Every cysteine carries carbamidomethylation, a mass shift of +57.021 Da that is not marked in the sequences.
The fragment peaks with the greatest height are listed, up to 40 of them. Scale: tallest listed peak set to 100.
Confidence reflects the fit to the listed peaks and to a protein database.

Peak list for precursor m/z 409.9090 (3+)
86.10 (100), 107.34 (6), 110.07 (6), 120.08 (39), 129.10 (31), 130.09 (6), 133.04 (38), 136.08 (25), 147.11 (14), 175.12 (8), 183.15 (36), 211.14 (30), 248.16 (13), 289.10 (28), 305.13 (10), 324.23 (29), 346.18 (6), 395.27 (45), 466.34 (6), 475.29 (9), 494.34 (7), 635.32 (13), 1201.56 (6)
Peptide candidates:
- PILAVVCGAVTK (very high, 99%)
Elemental formula: C55H98N14O15S
Precursor mass error: -0.4 ppm
Intensity explained: 79%
Bond coverage: 8 of 11
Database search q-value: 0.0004
Protein: Biotin carboxylase (SMACR_09567, A0A8S8ZG96)
Measured neutral mass: 1226.705 Da
Cleavage: one end was not made by the enzyme
Order taken from the database: P1-I2, G8-V10
Fragment assignments:
86.10 100 L/I immonium
107.34 6 ?
110.07 6 ?
120.08 39 ?
129.10 31 y1-H2O
130.09 6 y1-NH3
133.04 38 C(cam) immonium
136.08 25 ?
147.11 14 y1
175.12 8 ?
183.15 36 a2
211.14 30 b2
248.16 13 y2
289.10 28 CGA internal
305.13 10 ?
324.23 29 b3
346.18 6 ?
395.27 45 b4
466.34 6 a5
475.29 9 y5
494.34 7 b5
635.32 13 y6
1201.56 6 ?

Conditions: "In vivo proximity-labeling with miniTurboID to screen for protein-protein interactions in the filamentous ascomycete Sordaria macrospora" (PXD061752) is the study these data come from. The sample analysed here came from Sordaria macrospora. Sample conditions: material: mycelium, biotin affinity-enriched proteins; medium: Biomalt maize medium. The protease used was trypsin. The experiment used Q Exactive HF as its mass spectrometer. Fragments with a clear isotope pattern were recalculated as singly charged ions.